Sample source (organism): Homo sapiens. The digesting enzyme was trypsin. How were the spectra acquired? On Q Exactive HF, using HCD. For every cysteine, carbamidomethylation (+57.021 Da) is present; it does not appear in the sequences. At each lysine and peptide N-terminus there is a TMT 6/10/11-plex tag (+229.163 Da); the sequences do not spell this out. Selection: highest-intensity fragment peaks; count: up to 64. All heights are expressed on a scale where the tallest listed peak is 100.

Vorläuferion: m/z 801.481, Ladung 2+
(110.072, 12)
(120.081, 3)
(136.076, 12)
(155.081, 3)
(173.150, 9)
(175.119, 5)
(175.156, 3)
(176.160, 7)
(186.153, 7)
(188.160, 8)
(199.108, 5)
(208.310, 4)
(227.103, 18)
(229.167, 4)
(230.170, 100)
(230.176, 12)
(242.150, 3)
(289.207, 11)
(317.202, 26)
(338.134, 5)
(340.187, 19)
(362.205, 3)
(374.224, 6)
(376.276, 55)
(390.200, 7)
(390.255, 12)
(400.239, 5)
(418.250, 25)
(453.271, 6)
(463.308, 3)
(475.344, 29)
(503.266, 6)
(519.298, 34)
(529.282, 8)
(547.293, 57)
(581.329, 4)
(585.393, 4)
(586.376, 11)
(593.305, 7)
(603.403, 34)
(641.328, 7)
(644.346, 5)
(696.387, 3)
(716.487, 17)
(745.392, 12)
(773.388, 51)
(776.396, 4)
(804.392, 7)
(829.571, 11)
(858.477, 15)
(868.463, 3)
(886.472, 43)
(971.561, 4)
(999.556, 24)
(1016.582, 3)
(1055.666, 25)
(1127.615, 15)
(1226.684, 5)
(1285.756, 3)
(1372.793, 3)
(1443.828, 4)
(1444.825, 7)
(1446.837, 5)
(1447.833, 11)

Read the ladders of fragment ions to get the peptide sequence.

Precursor m/z = 801.481, charge = 2+, neutral mass = 1600.947 Da.

The y series is read from the C-terminus and starts from water plus a proton (19.018):
y1 376.276: +357.258 = K(+229.16)
y2 475.344: +99.068 = V
y3 603.403: +128.059 = Q
y4 716.487: +113.084 = L/I
y5 829.571: +113.084 = L/I
y7 1055.666: +226.095 = perhaps E + P (order unknown)
y9 1285.756: +230.090 = perhaps E + T, or M + V (order unknown)
Last y -> MH+ (whole peptide): 316.20 = S with the terminal +229.16

From a start of one proton (1.007), the b ions read from the N-terminal end:
b1 317.202: +316.195 = S with the terminal +229.16
b2 418.250: +101.048 = T
b3 547.293: +129.043 = E
b4 644.346: +97.053 = P
b5 773.388: +129.042 = E
b6 886.472: +113.084 = L/I
b7 999.556: +113.084 = L/I
b8 1127.615: +128.059 = Q
b9 1226.684: +99.069 = V
Subtracting water and the last b ion from MH+: 357.26 = K(+229.16)

For the matched peptide, STEPELIQVK, the calculated mass is 1600.944 Da. These steps cannot tell L from I.

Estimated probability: 0.99
Fragment matches: {"y1": 376.276, "y2": 475.344, "y3": 603.403, "y4": 716.487, "y5": 829.571, "y7": 1055.666, "y9": 1285.756, "b1": 317.202, "b2": 418.250, "b3": 547.293, "b4": 644.346, "b5": 773.388, "b6": 886.472, "b7": 999.556, "b8": 1127.615, "b9": 1226.684, "y3-H2O": 585.393, "y3-NH3": 586.376, "b2-H2O": 400.239, "b3-H2O": 529.282, "b6-H2O": 868.463, "a1": 289.207, "a2": 390.255, "a3": 519.298, "a5": 745.392, "a6": 858.477, "a7": 971.561, "internal EP-CO": 199.108, "internal EP": 227.103, "internal IQ": 242.150, "internal PEL": 340.187, "internal PELI": 453.271, "internal PELIQ": 581.329, "cleaved tag": 230.170}